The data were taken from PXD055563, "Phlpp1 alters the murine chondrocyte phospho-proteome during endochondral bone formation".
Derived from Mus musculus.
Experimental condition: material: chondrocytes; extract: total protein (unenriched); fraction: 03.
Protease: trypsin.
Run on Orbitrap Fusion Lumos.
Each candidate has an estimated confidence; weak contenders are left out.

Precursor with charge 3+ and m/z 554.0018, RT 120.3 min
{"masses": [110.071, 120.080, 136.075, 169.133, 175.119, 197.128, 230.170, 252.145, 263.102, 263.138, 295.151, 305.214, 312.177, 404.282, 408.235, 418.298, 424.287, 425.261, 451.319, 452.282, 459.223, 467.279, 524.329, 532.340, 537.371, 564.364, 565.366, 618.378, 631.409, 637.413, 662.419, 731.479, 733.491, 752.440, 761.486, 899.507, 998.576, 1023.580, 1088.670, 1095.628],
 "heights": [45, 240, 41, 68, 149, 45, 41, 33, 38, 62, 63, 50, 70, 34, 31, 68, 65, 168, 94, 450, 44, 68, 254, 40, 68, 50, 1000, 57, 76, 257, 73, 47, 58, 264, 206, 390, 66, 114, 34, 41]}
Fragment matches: [(175.119, "y1 +R"), (312.177, "y2 +H"), (425.261, "y3 +I"), (524.329, "y4 +V"), (637.413, "y5 +I"), (752.440, "y6 +D"), (899.507, "y7 +F"), (998.576, "y8 +V"), (1095.628, "y9 +P"), (452.282, "b1 +[+304.2071]-F"), (565.366, "b2 +L"), (662.419, "b3 +P"), (761.486, "b4 +V"), (1023.580, "b6 +FD"), (295.151, "y2-NH3"), (408.235, "y3-NH3"), (424.287, "a1"), (537.371, "a2"), (733.491, "a4"), (169.133, "int. PV-CO"), (197.128, "int. PV"), (263.102, "int. FD"), (459.223, "int. PVFD"), (110.071, "immonium H"), (120.080, "immonium F"), (305.214, "tag ion")]
Match: [+304.2071]-FLPVFDIVIHR
Chance of being right: 99%
Other candidates: none in contention
Mods: a TMTpro tag on the N-terminus
Explained intensity: 85%
Bond coverage: 10 of 10
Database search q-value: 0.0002
Source protein: Mediator of RNA polymerase II transcription subunit 23 (Med23, Q80YQ2)
Protein positions: 963-973
Precursor neutral mass: 1658.984 Da